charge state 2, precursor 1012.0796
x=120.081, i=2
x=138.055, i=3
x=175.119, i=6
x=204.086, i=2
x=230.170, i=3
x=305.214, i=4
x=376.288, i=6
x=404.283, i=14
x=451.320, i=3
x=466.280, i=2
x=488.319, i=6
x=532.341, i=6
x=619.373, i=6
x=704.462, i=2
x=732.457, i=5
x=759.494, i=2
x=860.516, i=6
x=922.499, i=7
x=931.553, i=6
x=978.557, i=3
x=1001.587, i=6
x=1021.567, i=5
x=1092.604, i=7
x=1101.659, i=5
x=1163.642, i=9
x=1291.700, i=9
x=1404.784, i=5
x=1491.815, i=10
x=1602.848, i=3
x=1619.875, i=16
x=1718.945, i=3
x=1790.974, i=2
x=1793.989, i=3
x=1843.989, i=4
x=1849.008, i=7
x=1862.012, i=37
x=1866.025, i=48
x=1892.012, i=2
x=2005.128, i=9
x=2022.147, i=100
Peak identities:
imm. F	120.08
y1	175.12
cleaved tag	305.21
a1	376.29
b1	404.28
y4	488.32
b2	532.34
b3	619.37
a4	704.46
b4	732.46
b5	860.52
y8	922.50
b6	931.55
y9	1021.57
y10	1092.60
b8	1101.66
y11	1163.64
y12	1291.70
y13	1404.78
y14	1491.82
y15-NH3	1602.85
y15	1619.88
Proposed peptide: [+304.2071]-VQSLQAAVGTFESILR (0.99)
PTMs: a TMTpro tag on the N-terminus
Chemical formula: C84[13C]7H152N22[15N]2O27
Precursor mass error: +0.6 ppm
Share of listed intensity explained: 38%
Cleavages seen: 10 of 15
Protein: Cytoskeleton-associated protein 4 (Ckap4, D3ZH41)
Protein positions: 141-156
Protein's organism: Rattus norvegicus
Order not fixed by the main ion series: G9-E12, S13-L15

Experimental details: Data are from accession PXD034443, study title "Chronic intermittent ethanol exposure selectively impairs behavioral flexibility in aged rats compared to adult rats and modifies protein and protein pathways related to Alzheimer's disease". Sample species: Rattus norvegicus. Experimental condition: material: hippocampus; time: young adult (8 weeks old at start); tmt mix: ethanol gavage and water gavage rats; fraction: 17. Proteins were cut into peptides with trypsin. The measurements were made on Q Exactive HF.